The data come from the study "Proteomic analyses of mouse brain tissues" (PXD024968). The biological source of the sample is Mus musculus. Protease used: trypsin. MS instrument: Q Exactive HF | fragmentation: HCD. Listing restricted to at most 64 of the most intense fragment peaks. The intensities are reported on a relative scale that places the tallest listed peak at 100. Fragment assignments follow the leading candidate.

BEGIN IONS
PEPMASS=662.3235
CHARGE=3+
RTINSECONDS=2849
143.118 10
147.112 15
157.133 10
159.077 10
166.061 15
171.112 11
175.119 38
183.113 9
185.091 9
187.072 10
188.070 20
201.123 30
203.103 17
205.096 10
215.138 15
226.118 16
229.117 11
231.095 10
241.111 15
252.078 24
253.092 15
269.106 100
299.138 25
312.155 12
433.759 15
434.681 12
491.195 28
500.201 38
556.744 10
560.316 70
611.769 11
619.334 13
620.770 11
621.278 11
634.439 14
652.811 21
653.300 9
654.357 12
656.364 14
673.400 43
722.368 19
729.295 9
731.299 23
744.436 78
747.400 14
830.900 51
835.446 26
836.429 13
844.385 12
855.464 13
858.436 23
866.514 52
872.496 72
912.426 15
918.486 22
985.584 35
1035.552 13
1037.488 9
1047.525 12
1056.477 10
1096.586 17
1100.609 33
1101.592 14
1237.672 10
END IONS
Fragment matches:
175.119 y1 +R
560.316 y5
673.400 y6 +L
744.436 y7 +A
872.496 y8 +Q
985.584 y9 +I
1100.609 y10 +D
1237.672 y11 +H
619.334 y11 2+
858.436 y15 2+
269.106 b2 +MH
500.201 b8 2+
556.744 b9 2+ +I
620.770 b10 2+ +Q
656.364 y6-NH3
855.464 y8-NH3
729.295 b6-H2O
491.195 b8-H2O 2+
611.769 b10-H2O 2+
241.111 a2
143.118 int(LG-CO)
159.077 int(GT)
171.112 int(LG)
185.091 int(TT-H2O)
201.123 int(DI-CO)
203.103 int(TT)
229.117 int(DI)
253.092 int(HD)
Top hit: MHTTFEHDIQALGTQVR with an M+1 precursor
Confidence in the match: probable, 90%
Alternatives: none
Formula: C85H134N26O27S; Calculated monoisotopic mass: 1982.9632 Da; Cleavages seen: 9 of 16; Source protein: Spectrin beta chain, non-erythrocytic 1 (Sptbn1, Q62261); Location: 1845-1861; Taxon: Mus musculus; Measured neutral mass: 1983.949 Da (M+1 peak); Order not shown by the fragments: M1-H2, T3-E6, G13-V16